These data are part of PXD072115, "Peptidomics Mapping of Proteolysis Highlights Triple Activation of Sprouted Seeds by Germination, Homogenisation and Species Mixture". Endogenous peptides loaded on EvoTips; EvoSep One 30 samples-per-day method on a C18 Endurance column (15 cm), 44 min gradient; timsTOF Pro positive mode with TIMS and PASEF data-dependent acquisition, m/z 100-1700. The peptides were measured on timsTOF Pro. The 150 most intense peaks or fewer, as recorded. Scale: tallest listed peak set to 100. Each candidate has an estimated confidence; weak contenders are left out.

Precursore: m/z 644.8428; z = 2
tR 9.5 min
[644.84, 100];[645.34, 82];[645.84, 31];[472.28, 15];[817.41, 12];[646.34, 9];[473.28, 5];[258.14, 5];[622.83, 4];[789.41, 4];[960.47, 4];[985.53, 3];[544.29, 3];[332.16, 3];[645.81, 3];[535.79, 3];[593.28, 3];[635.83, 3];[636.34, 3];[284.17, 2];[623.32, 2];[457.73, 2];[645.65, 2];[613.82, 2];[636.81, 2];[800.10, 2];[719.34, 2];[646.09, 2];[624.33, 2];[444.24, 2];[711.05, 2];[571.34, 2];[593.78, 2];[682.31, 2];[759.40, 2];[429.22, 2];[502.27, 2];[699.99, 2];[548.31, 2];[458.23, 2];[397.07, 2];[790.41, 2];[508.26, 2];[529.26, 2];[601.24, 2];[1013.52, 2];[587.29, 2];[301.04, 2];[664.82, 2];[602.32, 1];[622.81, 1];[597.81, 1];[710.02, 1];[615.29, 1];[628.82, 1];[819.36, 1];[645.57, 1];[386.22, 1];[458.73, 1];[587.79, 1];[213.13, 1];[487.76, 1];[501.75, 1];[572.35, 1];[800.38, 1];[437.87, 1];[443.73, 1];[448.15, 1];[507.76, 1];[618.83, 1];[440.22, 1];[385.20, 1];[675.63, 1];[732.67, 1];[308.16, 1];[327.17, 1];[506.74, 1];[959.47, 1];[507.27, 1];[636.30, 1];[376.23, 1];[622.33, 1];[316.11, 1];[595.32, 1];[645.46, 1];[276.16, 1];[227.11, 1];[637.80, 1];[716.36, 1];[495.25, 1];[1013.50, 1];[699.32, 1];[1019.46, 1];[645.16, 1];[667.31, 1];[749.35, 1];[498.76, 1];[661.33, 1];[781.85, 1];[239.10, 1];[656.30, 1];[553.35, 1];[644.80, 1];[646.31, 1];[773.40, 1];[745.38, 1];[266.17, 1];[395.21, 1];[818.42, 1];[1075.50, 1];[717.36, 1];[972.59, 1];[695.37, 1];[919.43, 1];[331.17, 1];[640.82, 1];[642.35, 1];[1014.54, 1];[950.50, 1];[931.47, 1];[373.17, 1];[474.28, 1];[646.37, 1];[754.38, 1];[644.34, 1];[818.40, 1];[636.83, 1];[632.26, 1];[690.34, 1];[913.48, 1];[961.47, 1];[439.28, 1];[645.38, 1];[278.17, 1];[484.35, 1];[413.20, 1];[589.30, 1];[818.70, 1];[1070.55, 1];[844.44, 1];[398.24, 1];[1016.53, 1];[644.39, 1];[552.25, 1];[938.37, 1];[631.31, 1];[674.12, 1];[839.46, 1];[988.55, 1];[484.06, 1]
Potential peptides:
1. TTTEREVPVEK [99%]
Modified residues: none
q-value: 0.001
Protein match: Seed biotin-containing protein SBP65 (LOC101504303, A0A1S2XET4)
Organism: Cicer arietinum
Neutral mass: 1287.671 Da
Order not fixed by the main ion series: E4-R5, E10-K11
Interpreted peaks: 258.14 y2-H2O, 457.73 b8++, 472.28 y4, 498.76 b9-NH3++, 507.27 b9++, 571.34 y5, 572.35 y5 M+1, 589.30 b5, 635.83 parent-H2O++, 644.84 parent++, 645.34 parent++ M+1, 789.41 a7, 790.41 a7 M+1, 800.38 b7-NH3, 817.41 b7, 818.42 b7 M+1, 839.46 y7-NH3, 985.53 y8, 1013.52 b9